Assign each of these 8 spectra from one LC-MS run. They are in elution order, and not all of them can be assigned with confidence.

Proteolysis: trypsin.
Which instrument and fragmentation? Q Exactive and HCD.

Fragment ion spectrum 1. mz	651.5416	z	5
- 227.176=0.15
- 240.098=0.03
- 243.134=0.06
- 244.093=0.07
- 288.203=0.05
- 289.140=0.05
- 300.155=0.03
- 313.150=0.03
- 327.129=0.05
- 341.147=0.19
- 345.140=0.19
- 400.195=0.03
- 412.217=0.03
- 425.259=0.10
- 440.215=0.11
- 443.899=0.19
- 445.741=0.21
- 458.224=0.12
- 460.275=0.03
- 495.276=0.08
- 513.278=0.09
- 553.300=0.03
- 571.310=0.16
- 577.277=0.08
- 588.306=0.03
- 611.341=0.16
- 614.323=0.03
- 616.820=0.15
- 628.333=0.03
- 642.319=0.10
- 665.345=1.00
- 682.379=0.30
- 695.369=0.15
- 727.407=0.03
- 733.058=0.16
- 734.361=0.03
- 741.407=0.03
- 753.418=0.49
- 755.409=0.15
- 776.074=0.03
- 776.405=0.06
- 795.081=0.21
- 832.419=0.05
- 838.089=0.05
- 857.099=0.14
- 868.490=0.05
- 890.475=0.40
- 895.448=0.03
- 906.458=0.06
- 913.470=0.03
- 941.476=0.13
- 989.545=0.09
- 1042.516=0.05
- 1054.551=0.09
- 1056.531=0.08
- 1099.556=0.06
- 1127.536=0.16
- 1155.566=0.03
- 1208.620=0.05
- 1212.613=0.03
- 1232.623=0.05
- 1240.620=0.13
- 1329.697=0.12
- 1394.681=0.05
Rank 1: LLSEQLGEGEIELRNELPGGEVHAAWHLR isolated at M+1
Match probability: 90%
Also possible: LLSEQLGEGEIELRN[Deamidated]ELPGGEVHAAWHLR - 10%
The 1 Da shift has two readings: isotope or deamidation.
Molecular formula: C143H226N42O45
Matched peaks (top candidate): {"y2": 288.203, "y3": 425.259, "y4": 611.341, "y5": 682.379, "y6": 753.418, "y7": 890.475, "y7(2+)": 445.741, "y8": 989.545, "y8(2+)": 495.276, "y10(2+)": 588.306, "y11": 1232.623, "y11(2+)": 616.820, "y12(2+)": 665.345, "y12(3+)": 443.899, "y18(3+)": 695.369, "y19(3+)": 733.058, "y20(3+)": 776.074, "y21(3+)": 795.081, "y22(3+)": 838.089, "y23(3+)": 857.099, "b2": 227.176, "b5": 571.310, "b7": 741.407, "b10": 1056.531, "b5-H2O": 553.300, "int. EI": 243.134, "int. NE": 244.093, "int. LGE": 300.155, "int. SEQ-H2O": 327.129, "int. PGGE": 341.147, "int. SEQ": 345.140, "int. RNE": 400.195, "int. PGGEV": 440.215, "int. LSEQ": 458.224, "int. ELRN": 513.278, "int. PGGEVH": 577.277, "y20(3+) iso1": 776.405}

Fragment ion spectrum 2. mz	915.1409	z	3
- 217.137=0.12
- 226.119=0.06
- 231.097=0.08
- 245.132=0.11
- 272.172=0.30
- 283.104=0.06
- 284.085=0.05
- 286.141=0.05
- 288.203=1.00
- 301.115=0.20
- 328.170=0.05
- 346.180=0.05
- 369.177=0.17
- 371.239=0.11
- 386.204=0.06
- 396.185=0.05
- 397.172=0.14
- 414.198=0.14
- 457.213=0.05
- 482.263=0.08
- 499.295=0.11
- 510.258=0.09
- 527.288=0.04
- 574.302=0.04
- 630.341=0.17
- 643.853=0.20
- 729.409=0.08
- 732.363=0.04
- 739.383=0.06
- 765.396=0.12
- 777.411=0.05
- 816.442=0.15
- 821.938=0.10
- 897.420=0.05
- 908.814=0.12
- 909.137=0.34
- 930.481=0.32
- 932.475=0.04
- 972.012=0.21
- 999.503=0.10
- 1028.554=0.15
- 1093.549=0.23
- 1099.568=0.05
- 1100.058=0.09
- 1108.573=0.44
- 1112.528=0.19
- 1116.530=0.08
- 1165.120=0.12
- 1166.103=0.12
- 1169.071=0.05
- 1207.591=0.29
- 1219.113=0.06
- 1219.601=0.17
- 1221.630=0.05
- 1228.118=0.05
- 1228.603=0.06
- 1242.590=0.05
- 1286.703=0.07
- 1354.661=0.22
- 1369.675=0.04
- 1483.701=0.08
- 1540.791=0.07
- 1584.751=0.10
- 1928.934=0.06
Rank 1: QGDLIC[Carbamidomethyl]LDGKLGADGNALFRQPDLR isolated at M+1
Match probability: 90%
Molecular formula: C117H192N36O38S
Matched peaks: {"y2": 288.203, "y11": 1286.703, "y11(2+)": 643.853, "y14(2+)": 765.396, "y15(2+)": 821.938, "y18(2+)": 972.012, "y19(2+)": 1028.554, "y20(2+)": 1108.573, "y21(2+)": 1165.120, "b3": 301.115, "b4": 414.198, "b5": 527.288, "b23(2+)": 1228.118, "y3-NH3": 386.204, "y20-H2O(2+)": 1099.568, "y20-NH3(2+)": 1100.058, "b3-H2O": 283.104, "b3-NH3": 284.085, "b4-H2O": 396.185, "b4-NH3": 397.172, "b5-NH3": 510.258, "b8-H2O": 897.420, "b23-H2O(2+)": 1219.113, "b23-NH3(2+)": 1219.601, "prec-H2O(3+)": 908.814, "prec-NH3(3+)": 909.137, "int. QP": 226.119, "int. GDL": 286.141}

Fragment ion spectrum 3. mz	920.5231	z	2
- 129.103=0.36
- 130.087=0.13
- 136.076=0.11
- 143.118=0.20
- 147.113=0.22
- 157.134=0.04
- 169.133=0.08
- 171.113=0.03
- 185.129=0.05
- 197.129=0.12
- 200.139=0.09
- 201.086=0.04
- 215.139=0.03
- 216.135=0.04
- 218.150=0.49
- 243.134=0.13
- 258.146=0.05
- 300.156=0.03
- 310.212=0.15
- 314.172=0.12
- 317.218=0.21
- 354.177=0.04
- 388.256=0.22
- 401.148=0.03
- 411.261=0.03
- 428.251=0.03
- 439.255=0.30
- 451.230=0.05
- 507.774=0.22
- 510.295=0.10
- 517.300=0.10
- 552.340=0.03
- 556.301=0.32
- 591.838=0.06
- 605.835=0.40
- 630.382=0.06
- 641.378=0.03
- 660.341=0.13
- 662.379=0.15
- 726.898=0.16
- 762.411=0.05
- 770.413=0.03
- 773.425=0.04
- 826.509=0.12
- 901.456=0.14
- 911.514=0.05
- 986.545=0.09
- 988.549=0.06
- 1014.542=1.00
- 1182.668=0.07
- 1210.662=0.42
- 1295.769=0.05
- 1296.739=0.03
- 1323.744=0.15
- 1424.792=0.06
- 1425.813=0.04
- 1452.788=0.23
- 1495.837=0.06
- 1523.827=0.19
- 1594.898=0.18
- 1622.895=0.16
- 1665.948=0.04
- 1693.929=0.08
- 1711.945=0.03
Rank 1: [Carbamidomethyl]-ISNIREMLPVLEAVAK
Match probability: 45%
Also possible: none of these - 55%
Matched peaks: {"y1": 147.113, "y2": 218.150, "y3": 317.218, "y4": 388.256, "y5": 517.300, "y6": 630.382, "y8": 826.509, "b1": 171.113, "b2": 258.146, "b5": 641.378, "b6": 770.413, "b7": 901.456, "b8": 1014.542, "b8(2+)": 507.774, "b9(2+)": 556.301, "b10": 1210.662, "b10(2+)": 605.835, "b11": 1323.744, "b11(2+)": 662.379, "b12": 1452.788, "b12(2+)": 726.898, "b13": 1523.827, "b13(2+)": 762.411, "b14": 1622.895, "b15": 1693.929, "y1-H2O": 129.103, "y1-NH3": 130.087, "y2-H2O": 200.139, "b3-H2O": 354.177, "a1": 143.118, "a8": 986.545, "a10": 1182.668, "a12": 1424.792, "a13": 1495.837, "a14": 1594.898, "a15": 1665.948, "prec-H2O(2+)": 911.514, "int. PV-CO": 169.133, "int. PV": 197.129, "int. EA": 201.086, "int. LE-CO": 215.139, "int. LE": 243.134, "int. EAV": 300.156, "int. LPV": 310.212, "int. LEA": 314.172, "int. PVLE": 439.255, "int. PVLEA": 510.295}

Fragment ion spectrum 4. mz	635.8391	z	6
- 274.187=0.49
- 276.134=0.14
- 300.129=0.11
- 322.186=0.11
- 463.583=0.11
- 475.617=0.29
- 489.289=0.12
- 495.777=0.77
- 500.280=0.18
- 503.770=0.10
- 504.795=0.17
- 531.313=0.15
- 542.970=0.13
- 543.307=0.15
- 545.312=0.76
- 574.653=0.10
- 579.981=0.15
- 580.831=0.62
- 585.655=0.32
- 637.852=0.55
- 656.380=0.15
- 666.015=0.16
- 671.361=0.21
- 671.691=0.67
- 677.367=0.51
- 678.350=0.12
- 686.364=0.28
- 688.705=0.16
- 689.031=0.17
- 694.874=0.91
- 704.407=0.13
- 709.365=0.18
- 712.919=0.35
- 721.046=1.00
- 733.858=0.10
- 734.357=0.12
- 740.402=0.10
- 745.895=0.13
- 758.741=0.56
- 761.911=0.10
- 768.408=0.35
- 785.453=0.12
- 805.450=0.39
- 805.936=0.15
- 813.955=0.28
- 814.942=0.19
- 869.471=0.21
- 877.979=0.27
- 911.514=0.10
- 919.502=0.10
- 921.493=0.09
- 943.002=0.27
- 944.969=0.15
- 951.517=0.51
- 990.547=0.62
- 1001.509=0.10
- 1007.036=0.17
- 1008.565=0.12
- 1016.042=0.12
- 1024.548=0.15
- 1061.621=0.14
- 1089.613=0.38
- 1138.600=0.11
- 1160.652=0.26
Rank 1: LHALRVDGGAVANNFLMQFQSDILGTRVERPEVR isolated at M+1
Match probability: 65%
Also possible: LHALRVDGGAVANNFLMQ[Deamidated]FQSDILGTRVERPEVR - 30%
The 1 Da shift has two readings: isotope or deamidation.
Matched peaks (top candidate): {"y2": 274.187, "y4": 500.280, "y5": 656.380, "y12(2+)": 712.919, "y12(3+)": 475.617, "y14(2+)": 813.955, "y14(3+)": 542.970, "y15(2+)": 877.979, "y15(3+)": 585.655, "y16(2+)": 951.517, "y17(3+)": 677.367, "y18(3+)": 721.046, "y19(3+)": 758.741, "b3": 322.186, "b9": 919.502, "b10": 990.547, "b10(2+)": 495.777, "b11": 1089.613, "b11(2+)": 545.312, "b12": 1160.652, "b12(2+)": 580.831, "b13(2+)": 637.852, "b14(2+)": 694.874, "b14(3+)": 463.583, "b15(2+)": 768.408, "y12-NH3(2+)": 704.407, "y15-NH3(2+)": 869.471, "y16-NH3(2+)": 943.002, "y17-NH3(2+)": 1007.036, "b14-NH3(2+)": 686.364, "a11": 1061.621, "int. QF": 276.134, "int. ANN": 300.129, "y14(3+) iso1": 543.307}

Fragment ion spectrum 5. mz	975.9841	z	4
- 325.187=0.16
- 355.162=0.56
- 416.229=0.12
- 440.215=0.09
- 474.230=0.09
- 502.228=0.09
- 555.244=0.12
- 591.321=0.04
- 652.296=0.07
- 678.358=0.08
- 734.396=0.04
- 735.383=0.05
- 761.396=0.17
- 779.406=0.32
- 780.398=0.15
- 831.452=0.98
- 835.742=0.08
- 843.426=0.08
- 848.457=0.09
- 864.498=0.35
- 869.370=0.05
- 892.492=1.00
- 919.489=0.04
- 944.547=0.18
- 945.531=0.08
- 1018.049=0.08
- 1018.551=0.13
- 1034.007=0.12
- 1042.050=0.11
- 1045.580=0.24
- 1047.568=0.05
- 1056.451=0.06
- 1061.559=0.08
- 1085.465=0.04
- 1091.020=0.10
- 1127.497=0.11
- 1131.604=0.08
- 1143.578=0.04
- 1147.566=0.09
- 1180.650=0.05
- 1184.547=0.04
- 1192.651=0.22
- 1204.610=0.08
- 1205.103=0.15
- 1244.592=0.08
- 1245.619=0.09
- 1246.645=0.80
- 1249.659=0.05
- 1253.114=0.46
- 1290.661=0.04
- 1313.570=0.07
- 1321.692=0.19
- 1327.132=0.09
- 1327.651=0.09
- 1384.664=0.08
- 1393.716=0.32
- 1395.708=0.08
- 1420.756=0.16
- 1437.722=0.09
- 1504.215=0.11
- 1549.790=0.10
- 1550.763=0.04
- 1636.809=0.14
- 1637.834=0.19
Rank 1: SRFSLSTLPAADFPNLDDWQSEVEFTLPQATMKR isolated at M+3
Match probability: 75%
Also possible: SRFSLSTLPAADFPN[Deamidated]LDDWQSEVEFTLPQATMKR isolated at M+2 - 25%
The 1 Da shift has two readings: isotope or deamidation.
Matched peaks (top candidate): {"y6": 734.396, "y7": 831.452, "y7(2+)": 416.229, "y8": 944.547, "y9": 1045.580, "y10": 1192.651, "y11": 1321.692, "y12": 1420.756, "y13": 1549.790, "y18(2+)": 1091.020, "y19(2+)": 1147.566, "y21(2+)": 1253.114, "y21(3+)": 835.742, "b5": 591.321, "b6": 678.358, "b7": 779.406, "b8": 892.492, "b11": 1131.604, "b12": 1246.645, "b13": 1393.716, "y21-NH3(2+)": 1244.592, "b7-H2O": 761.396, "a8": 864.498, "int. PNL": 325.187, "int. PAAD": 355.162, "int. PNLD": 440.215, "int. PAADF": 502.228, "int. PNLDD": 555.244}

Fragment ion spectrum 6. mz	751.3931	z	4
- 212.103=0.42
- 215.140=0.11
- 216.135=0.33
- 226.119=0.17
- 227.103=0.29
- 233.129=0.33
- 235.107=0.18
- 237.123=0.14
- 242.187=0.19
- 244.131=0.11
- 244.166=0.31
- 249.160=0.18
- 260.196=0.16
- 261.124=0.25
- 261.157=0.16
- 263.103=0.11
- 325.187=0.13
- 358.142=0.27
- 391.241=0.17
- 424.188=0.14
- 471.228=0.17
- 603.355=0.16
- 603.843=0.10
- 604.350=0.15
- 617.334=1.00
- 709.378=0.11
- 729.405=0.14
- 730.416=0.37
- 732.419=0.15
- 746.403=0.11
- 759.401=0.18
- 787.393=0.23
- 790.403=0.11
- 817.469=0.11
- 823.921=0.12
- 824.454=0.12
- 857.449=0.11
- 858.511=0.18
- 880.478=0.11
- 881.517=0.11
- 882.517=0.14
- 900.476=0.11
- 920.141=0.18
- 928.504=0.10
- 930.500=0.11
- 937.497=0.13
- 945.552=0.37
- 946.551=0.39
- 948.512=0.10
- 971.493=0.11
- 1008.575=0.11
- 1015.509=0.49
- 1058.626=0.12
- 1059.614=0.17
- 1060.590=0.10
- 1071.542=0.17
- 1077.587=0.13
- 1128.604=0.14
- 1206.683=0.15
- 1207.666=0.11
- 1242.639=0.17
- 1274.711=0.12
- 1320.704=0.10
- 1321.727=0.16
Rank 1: LSSRIDDIDLNLEDFVQRVNADIVNK isolated at M+1
Match probability: 90%
Molecular formula: C129H213N37O45
Matched peaks: {"y2": 261.157, "y13(2+)": 759.401, "y14(2+)": 823.921, "y15(2+)": 880.478, "y16(2+)": 937.497, "b7": 787.393, "b8": 900.476, "b9": 1015.509, "b10": 1128.604, "b11": 1242.639, "y2-NH3": 244.131, "y16-H2O(2+)": 928.504}

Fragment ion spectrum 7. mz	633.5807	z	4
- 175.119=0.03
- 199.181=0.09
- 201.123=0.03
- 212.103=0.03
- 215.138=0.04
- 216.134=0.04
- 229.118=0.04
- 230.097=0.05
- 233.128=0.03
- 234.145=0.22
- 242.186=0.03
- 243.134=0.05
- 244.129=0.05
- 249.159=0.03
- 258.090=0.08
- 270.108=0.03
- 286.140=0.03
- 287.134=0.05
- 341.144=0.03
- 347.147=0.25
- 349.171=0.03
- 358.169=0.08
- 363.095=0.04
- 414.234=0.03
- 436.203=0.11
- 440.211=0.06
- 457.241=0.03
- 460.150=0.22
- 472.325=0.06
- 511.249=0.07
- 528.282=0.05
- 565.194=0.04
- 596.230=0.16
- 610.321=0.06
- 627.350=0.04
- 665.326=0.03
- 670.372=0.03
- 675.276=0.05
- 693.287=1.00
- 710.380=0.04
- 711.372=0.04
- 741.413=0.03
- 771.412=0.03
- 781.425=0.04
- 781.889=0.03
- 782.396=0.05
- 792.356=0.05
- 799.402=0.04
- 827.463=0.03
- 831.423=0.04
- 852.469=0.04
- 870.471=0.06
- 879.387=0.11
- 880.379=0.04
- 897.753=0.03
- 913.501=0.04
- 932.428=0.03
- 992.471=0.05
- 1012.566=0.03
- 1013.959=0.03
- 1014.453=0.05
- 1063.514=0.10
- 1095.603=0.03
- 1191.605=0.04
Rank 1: GIDK[Carbamyl]AVTAAVEELKALSVPC[Carbamidomethyl]SDSK
Match probability: 65%
Also possible: [Carbamyl]-GIDKAVTAAVEELKALSVPC[Carbamidomethyl]SDSK - 20%
The fragments leave the site open.
Matched peaks (top candidate): {"y2": 234.145, "y3": 349.171, "y4": 436.203, "y5": 596.230, "y6": 693.287, "y6(2+)": 347.147, "y7": 792.356, "y8": 879.387, "y9": 992.471, "y10": 1063.514, "y11": 1191.605, "y14(2+)": 781.889, "y15(2+)": 831.423, "b3": 286.140, "b4": 457.241, "b5": 528.282, "b6": 627.350, "b9": 870.471, "y2-H2O": 216.134, "y6-H2O": 675.276, "b4-NH3": 440.211, "b5-NH3": 511.249, "b6-NH3": 610.321, "b7-H2O": 710.380, "b7-NH3": 711.372, "b8-H2O": 781.425, "b8-NH3": 782.396, "int. VT": 201.123, "int. EL-CO": 215.138, "int. ID": 229.118, "int. PC[Carbamidomethyl]-CO": 230.097, "int. LK": 242.186, "int. EL": 243.134, "int. TAA": 244.129, "int. PC[Carbamidomethyl]": 258.090, "int. DK[Carbamyl]": 287.134, "int. C[Carbamidomethyl]SD": 363.095, "int. PC[Carbamidomethyl]SD": 460.150}

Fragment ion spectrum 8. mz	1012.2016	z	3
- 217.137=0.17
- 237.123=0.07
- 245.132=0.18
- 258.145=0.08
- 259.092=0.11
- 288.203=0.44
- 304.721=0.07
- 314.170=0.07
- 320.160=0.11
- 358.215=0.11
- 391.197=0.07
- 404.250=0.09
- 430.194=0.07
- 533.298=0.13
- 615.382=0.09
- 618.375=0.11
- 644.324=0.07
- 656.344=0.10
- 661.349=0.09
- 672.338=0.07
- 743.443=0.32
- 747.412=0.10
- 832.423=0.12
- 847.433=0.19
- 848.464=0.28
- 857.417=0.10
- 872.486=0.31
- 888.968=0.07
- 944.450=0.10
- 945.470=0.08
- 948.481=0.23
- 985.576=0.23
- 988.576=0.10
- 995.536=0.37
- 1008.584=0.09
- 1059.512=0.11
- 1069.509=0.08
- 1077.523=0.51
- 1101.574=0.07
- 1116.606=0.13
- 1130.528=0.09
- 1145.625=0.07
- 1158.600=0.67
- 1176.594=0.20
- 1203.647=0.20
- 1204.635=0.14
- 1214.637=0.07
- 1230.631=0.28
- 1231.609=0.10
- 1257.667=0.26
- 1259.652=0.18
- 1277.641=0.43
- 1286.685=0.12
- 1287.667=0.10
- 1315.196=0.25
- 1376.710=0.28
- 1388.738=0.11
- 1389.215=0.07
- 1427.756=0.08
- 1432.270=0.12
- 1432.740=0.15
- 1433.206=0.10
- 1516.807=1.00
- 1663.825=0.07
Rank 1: GLSFGGSLIRPEATGYGLVYFTEAMLKR isolated at M+1
Match probability: 98%
Molecular formula: C139H217N35O39S
Matched peaks: {"y5": 618.375, "y6": 747.412, "y7": 848.464, "y8": 995.536, "y9": 1158.600, "y10": 1257.667, "y12": 1427.756, "y19(2+)": 1101.574, "y23(2+)": 1286.685, "y24(2+)": 1315.196, "y25(2+)": 1388.738, "b3": 258.145, "b12": 1214.637, "b17": 1663.825, "b17(2+)": 832.423, "b18(2+)": 888.968, "int. GYGL": 391.197}